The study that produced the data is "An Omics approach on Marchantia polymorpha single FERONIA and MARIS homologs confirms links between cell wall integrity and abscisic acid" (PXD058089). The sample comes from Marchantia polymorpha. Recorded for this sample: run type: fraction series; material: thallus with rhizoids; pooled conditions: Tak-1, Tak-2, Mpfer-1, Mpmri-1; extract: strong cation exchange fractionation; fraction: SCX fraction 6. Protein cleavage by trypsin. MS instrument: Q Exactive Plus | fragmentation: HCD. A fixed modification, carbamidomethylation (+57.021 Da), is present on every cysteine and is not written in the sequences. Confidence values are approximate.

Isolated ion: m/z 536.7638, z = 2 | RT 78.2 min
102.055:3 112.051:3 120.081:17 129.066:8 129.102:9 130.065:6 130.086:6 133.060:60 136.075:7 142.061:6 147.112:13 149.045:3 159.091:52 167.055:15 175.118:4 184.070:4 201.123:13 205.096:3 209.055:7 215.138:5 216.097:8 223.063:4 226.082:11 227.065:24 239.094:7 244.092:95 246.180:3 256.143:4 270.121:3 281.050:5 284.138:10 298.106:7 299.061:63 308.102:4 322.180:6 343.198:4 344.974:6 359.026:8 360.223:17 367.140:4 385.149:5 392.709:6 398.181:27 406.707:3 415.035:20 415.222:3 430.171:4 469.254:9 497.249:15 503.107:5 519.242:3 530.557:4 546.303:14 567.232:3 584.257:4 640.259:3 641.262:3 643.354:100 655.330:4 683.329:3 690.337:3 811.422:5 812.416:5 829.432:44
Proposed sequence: DQWPWNVK (prob. 99%)
Mods: none
Molecular formula: C51H69N13O13
Calculated monoisotopic mass: 1071.5138 Da
Error: -0.7 ppm
Share of listed intensity explained: 57%
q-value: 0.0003
Neutral mass: 1071.513 Da
Assigned peaks:
129.102 → y1-H2O+
130.086 → y1-NH3+
147.112 → y1+
159.091 → immonium W
216.097 → a2+
226.082 → b2-H2O+
227.065 → b2-NH3+
244.092 → b2+
246.180 → y2+
256.143 → int. WP-CO
284.138 → int. WP
322.180 → y5++
343.198 → y3-NH3+
360.223 → y3+
398.181 → int. PWN
406.707 → y6-NH3++
415.222 → y6++
430.171 → b3+
497.249 → int. PWNV
546.303 → y4+
584.257 → int. WPWN
643.354 → y5+
829.432 → y6+